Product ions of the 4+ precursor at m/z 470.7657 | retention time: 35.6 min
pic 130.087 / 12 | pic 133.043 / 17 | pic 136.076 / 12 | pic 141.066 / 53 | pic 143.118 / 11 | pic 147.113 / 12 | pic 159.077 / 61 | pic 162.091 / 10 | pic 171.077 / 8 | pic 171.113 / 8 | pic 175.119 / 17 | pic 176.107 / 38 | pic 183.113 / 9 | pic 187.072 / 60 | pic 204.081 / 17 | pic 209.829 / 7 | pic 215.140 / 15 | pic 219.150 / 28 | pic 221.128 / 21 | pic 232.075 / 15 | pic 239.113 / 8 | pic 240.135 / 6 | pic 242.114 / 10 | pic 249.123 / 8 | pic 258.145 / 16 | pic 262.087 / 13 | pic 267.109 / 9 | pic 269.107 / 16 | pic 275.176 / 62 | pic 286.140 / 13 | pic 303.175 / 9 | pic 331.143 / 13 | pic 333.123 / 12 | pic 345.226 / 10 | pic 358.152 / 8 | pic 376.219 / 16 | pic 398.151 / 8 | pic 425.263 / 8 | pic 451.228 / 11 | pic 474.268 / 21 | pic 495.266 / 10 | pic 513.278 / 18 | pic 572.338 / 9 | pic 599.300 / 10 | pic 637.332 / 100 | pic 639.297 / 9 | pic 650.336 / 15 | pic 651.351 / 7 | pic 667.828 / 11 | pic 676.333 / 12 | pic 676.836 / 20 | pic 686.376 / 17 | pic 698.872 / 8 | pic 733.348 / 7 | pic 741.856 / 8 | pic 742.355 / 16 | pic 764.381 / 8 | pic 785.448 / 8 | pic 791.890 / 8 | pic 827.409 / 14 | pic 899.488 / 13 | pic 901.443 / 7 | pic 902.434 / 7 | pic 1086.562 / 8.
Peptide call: LELKPGETLNVNFHLR (prob. 90%)
Formula: C85H138N24O24
Theoretical neutral mass: 1879.0316 Da
Share of listed intensity explained: 9%
Bonds covered: 7 of 15
Annotation:
175.119,y1+
215.140,a2+
425.263,y3+
572.338,y4+
686.376,y5+
698.872,y12++
785.448,y6+
899.488,y7+

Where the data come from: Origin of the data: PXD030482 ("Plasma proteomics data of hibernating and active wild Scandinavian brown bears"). Species of origin: Ursus arctos arctos. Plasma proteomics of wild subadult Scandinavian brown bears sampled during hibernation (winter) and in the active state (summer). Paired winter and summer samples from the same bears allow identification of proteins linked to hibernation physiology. enzyme=trypsin. Instrument: Q Exactive HF, HCD.